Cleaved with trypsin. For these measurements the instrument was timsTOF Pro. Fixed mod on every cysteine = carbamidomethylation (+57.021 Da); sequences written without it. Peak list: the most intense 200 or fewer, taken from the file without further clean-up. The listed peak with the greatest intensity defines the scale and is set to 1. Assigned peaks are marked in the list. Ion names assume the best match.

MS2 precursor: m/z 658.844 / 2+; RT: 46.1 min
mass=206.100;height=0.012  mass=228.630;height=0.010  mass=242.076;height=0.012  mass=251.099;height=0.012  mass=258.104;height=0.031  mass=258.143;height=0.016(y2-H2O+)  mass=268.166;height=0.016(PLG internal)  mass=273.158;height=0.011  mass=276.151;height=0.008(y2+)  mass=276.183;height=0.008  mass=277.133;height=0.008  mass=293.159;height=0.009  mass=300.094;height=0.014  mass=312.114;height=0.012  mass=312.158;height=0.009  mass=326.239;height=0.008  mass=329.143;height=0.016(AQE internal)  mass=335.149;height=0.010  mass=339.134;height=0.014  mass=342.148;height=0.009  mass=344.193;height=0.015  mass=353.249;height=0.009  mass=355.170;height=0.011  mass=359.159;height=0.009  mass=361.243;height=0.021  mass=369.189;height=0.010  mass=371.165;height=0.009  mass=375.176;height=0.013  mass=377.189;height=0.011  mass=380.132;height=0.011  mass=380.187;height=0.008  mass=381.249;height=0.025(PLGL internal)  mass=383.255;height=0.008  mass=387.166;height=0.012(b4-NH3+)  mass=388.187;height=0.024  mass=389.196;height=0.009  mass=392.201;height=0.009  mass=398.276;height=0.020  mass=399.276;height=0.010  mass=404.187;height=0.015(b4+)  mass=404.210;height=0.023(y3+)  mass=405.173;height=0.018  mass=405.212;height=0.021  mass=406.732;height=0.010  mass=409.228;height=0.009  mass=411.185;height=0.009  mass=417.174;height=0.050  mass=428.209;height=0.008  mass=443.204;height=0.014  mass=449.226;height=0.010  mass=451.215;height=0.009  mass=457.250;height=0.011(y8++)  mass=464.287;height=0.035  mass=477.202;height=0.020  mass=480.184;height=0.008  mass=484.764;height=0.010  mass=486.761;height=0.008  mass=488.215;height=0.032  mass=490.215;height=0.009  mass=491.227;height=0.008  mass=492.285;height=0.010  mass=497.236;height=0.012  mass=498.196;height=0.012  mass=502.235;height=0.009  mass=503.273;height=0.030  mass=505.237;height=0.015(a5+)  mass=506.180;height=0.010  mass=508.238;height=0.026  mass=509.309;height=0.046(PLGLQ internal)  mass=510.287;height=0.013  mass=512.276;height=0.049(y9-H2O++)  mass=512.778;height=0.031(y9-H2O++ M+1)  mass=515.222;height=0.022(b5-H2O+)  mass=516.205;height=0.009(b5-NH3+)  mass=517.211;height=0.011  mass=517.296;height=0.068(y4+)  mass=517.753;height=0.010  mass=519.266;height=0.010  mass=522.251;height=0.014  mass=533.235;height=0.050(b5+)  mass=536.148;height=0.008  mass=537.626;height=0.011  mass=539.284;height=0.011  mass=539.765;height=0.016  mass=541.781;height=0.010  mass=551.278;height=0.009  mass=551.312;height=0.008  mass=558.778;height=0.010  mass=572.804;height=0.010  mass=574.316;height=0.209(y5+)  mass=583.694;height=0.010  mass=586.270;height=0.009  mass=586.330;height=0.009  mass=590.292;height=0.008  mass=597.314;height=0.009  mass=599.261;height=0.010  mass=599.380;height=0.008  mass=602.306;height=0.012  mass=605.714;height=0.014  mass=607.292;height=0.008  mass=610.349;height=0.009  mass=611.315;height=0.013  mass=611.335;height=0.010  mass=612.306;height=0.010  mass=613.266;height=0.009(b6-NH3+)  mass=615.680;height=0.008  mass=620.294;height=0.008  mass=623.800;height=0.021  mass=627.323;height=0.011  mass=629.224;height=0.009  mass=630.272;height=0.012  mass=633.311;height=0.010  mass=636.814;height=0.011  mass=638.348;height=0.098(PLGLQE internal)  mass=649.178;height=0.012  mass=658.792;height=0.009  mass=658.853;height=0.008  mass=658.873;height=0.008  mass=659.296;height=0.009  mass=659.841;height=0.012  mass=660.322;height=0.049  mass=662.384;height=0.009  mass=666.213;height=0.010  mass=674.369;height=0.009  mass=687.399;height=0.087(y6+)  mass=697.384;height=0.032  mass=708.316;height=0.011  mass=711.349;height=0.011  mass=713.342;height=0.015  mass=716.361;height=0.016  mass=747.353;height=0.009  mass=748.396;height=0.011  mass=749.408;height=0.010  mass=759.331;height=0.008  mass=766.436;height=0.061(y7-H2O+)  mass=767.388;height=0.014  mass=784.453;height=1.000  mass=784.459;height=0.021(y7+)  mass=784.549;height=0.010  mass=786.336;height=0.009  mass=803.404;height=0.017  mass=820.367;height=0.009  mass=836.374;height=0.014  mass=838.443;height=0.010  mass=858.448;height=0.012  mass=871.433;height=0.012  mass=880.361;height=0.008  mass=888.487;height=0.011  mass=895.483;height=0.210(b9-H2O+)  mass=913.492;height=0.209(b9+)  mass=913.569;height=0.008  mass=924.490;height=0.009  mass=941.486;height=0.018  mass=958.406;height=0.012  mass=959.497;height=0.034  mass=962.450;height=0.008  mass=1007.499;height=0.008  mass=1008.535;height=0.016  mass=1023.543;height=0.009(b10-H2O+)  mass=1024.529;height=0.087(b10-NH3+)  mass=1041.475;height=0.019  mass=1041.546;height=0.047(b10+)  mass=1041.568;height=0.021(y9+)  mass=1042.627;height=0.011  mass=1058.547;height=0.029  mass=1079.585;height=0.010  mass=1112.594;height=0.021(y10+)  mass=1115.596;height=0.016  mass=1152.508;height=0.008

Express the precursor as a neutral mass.
Result 1315.673 Da; calc: (m/z − 1.00728) × 2.

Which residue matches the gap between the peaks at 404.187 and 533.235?
Measured gap 129.048 versus residue mass 129.043: a match to glutamate (E).

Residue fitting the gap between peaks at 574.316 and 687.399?
Gap 113.083: leucine or isoleucine (L/I), residue mass 113.084.

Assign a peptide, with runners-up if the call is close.
GFAQEPLGLQEK - 99%